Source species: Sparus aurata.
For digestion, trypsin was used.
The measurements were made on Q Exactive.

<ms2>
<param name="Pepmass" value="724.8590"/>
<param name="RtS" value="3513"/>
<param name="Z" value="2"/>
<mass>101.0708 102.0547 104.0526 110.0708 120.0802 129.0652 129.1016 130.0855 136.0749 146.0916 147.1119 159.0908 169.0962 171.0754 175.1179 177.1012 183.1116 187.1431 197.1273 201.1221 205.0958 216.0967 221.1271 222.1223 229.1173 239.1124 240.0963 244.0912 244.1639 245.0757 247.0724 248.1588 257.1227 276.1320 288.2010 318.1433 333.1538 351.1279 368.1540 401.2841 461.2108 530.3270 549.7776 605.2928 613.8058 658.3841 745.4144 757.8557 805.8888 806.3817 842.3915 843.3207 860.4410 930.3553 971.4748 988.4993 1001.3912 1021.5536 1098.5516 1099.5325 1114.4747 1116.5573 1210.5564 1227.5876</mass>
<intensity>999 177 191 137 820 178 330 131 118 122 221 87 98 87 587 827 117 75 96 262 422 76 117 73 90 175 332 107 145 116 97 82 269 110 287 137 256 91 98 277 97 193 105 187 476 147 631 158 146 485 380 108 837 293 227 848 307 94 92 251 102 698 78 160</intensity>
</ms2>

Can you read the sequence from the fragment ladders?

Precursor (2+) at m/z 724.8590: neutral mass 1447.703 Da.

y ladder, read from the C-terminal end, beginning with water plus a proton (19.018):
y1 175.1179: +156.1001 = R
y2 288.2010: +113.0831 = L/I
y3 401.2841: +113.0831 = L/I
y4 530.3270: +129.0429 = E
y5 658.3841: +128.0571 = Q
y6 745.4144: +87.0303 = S
y7 860.4410: +115.0266 = D
y8 988.4993: +128.0583 = Q
y9 1116.5573: +128.0580 = Q
Spacing between the final y ion and MH+: 332.15 = a stretch that the mass alone does not identify

The b ions, taken from the N-terminus, build up from a proton (1.007):
b2 205.0958: +204.0885 = possibly F + G
b3 333.1538: +128.0580 = Q
b4 461.2108: +128.0570 = Q

Sequence with mass gaps: <204.0885>QQQDSQELLR. Any L could be I.

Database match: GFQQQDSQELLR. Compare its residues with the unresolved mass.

- GF: calculated 204.090, observed 204.0885
The peptide's calculated mass is 1447.706 Da.

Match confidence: 0.99
What each peak is: {"imm Q": 101.0708, "imm E": 102.0547, "imm F": 120.0802, "y(1)+": 175.1179, "a(2)+": 177.1012, "b(2)+": 205.0958, "int(SQ)": 216.0967, "int(QD)": 244.0912, "int(QQ)": 257.1227, "int(FQ)": 276.1320, "y(2)+": 288.2010, "b(3)+": 333.1538, "y(3)+": 401.2841, "b(4)+": 461.2108, "y(4)+": 530.3270, "y(9)-H2O++": 549.7776, "y(10)-H2O++": 613.8058, "y(5)+": 658.3841, "y(6)+": 745.4144, "y(7)+": 860.4410, "y(8)-NH3+": 971.4748, "y(8)+": 988.4993, "y(9)-H2O+": 1098.5516, "y(9)-NH3+": 1099.5325, "y(9)+": 1116.5573, "y(10)-NH3+": 1227.5876}